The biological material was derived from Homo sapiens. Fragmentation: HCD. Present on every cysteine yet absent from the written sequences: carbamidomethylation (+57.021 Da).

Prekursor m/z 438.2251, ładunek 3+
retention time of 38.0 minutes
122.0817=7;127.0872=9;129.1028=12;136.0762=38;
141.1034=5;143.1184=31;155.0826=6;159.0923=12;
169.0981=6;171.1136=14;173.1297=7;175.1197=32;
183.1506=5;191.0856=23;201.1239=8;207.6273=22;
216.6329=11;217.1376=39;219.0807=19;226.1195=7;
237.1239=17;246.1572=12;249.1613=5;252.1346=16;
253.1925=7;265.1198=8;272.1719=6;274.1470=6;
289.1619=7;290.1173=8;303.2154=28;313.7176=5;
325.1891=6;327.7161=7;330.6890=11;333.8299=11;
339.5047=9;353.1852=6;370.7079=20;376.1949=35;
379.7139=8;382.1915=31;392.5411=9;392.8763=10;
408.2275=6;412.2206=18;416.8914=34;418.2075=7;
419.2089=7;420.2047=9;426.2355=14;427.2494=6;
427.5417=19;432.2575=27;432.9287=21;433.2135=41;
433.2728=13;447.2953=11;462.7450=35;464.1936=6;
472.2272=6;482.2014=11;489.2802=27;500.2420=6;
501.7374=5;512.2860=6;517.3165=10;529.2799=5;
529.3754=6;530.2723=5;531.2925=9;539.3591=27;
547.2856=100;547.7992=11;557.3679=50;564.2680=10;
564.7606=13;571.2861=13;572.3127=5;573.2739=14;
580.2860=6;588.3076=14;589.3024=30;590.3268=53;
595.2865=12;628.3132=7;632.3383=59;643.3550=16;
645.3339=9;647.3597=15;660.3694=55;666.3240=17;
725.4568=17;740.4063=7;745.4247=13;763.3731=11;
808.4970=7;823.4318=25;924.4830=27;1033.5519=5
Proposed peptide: M[Oxidation]AAVTYIDEKR - 99%
Molecular formula: C56H93N15O19S
Calculated mass: 1311.6493 Da
Explained intensity: 37%
Cleavages seen: 9 of 10
From protein: Serine/threonine-protein kinase PLK1 (PLK1, P53350)
Residues: 547-557
Organism: Homo sapiens
Precursor neutral mass: 1311.653 Da
Fragment matches:
| m/z | ion |
|---|---|
| 547.2856 | y4 |
| 660.3694 | y5 |
| 136.0762 | imm Y |
| 462.7450 | y7++ |
| 416.8914 | parent-CH4SO+++ |
| 175.1197 | y1 |
| 589.3024 | b6-CH4SO |
| 303.2154 | y2 |
| 924.4830 | y7 |
| 432.2575 | y3 |
| 823.4318 | y6 |
| 191.0856 | a2 |
| 207.6273 | y3-H2O++ |
| 219.0807 | b2 |
| 412.2206 | y6++ |
| 426.2355 | b5-CH4SO |
| 330.6890 | y5++ |
| 547.7992 | y9++ |
| 216.6329 | y3++ |
| 290.1173 | b3 |
| 226.1195 | b3-CH4SO |
| 274.1470 | y4++ |
| 155.0826 | b2-CH4SO |
| 325.1891 | b4-CH4SO |
| 472.2272 | b5-H2O |
| 529.2799 | y4-H2O |